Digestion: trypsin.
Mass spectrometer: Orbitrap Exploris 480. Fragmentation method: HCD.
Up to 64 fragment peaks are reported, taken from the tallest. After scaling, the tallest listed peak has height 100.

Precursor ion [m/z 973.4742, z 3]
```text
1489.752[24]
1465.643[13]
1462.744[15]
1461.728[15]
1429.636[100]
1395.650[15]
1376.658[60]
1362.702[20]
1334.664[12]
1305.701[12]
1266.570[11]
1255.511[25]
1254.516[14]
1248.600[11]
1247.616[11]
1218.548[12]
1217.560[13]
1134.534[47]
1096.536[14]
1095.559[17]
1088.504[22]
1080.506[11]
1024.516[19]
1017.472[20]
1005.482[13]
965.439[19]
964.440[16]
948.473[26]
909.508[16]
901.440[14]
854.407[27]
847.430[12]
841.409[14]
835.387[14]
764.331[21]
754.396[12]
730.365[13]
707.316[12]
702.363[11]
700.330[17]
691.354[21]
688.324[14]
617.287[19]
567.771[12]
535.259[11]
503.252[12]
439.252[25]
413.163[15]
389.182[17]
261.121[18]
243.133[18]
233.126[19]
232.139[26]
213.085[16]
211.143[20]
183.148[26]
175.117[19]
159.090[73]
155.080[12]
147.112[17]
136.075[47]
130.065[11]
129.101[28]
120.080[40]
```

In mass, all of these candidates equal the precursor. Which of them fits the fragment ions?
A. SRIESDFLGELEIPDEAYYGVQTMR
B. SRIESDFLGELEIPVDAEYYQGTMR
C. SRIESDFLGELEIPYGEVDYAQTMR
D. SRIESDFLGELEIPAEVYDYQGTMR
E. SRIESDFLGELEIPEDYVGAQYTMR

Answer: A

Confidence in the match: 0.90
Identified fragments: immonium F = 120.08; immonium Y = 136.08; y1 = 175.12; int. IP-CO = 183.15; int. IP = 211.14; int. PD = 213.09; int. IE = 243.13; int. PDEA = 413.16; b9²⁺ = 503.25; y4 = 535.26; b10²⁺ = 567.77; b6 = 688.32; y6 = 691.35; b7 = 835.39; y7 = 854.41; b8 = 948.47; b9 = 1005.48; y8 = 1017.47; y9 = 1088.50; b10 = 1134.53; y10 = 1217.56; b11 = 1247.62; b12 = 1376.66; y12 = 1429.64; b13 = 1489.75